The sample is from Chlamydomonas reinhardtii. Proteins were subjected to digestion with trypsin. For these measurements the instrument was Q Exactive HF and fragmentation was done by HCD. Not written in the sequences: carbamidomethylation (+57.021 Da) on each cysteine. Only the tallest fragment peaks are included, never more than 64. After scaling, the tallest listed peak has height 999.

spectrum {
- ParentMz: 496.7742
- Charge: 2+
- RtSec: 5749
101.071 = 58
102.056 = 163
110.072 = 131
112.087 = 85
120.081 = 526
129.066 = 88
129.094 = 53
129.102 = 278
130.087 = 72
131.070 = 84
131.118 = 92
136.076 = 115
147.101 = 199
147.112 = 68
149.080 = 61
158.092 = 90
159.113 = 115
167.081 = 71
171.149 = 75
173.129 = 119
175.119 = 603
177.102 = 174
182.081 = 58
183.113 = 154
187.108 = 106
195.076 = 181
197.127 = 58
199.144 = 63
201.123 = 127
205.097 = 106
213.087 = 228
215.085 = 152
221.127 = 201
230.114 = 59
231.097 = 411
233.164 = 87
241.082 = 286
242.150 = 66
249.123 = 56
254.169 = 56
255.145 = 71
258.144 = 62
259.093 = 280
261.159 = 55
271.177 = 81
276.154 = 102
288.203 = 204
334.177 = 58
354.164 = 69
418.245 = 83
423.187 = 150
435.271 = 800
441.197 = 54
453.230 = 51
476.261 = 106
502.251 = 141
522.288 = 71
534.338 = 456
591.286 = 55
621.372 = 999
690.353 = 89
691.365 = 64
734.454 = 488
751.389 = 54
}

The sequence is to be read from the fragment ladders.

Since the precursor at m/z 496.7742 has charge 2+, its neutral mass is 991.534 Da.

y ions, from the C-terminus, starting at water plus a proton (19.018):
y1 175.119: +156.101 = R
y2 288.203: +113.084 = L/I
y3 435.271: +147.068 = F
y4 534.338: +99.067 = V
y5 621.372: +87.034 = S
y6 734.454: +113.082 = L/I
Between the last y ion and the whole peptide (MH+): 258.09 = maybe E + E

That gives (258.09 Da)LSVFLR; these steps do not settle the rest. L is written for L/I.

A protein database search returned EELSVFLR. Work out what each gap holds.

The gap of 258.09 is EE, calculated 258.085.
Its calculated mass is 991.534 Da, and the precursor gives 991.534.

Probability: 99%
Peaks accounted for: 175.119 [y1] | 288.203 [y2] | 435.271 [y3] | 534.338 [y4] | 621.372 [y5] | 734.454 [y6] | 259.093 [b2] | 158.092 [y1-NH3] | 271.177 [y2-NH3] | 418.245 [y3-NH3] | 241.082 [b2-H2O] | 354.164 [b3-H2O] | 441.197 [b4-H2O] | 102.056 [a1] | 231.097 [a2] | 159.113 [internal SV-CO] | 173.129 [internal LS-CO] | 183.113 [internal LS-H2O] | 187.108 [internal SV] | 201.123 [internal LS] | 233.164 [internal FL-CO] | 261.159 [internal FL] | 334.177 [internal SVF] | 112.087 [imm. R-NH3] | 120.081 [imm. F]